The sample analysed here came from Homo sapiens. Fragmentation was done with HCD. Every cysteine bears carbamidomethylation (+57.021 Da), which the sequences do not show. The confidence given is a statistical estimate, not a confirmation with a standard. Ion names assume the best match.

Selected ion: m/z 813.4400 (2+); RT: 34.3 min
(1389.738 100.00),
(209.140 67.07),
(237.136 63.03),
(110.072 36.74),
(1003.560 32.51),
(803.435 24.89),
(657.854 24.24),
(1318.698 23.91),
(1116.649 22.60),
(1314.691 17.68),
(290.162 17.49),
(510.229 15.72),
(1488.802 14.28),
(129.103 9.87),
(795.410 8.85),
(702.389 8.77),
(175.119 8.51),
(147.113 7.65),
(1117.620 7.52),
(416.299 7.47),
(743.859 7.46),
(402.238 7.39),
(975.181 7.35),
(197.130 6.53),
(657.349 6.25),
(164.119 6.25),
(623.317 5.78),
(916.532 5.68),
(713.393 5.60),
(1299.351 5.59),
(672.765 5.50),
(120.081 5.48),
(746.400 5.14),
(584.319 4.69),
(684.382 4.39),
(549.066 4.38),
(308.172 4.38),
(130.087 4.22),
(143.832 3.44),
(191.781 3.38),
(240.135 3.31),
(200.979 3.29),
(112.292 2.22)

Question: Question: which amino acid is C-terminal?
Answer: Arginine [R].

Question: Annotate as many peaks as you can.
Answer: 110.072 imm(H); 175.119 y1; 209.140 a2; 237.136 b2; 290.162 b3-H2O; 308.172 b3; 510.229 b5; 623.317 b6; 684.382 y7-H2O; 702.389 y7; 803.435 y8; 916.532 y9; 1003.560 y10; 1116.649 y11; 1318.698 y13; 1389.738 y14; 1488.802 y15

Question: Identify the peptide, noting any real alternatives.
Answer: HVASDISLTGGSVVQR
Probability: 0.99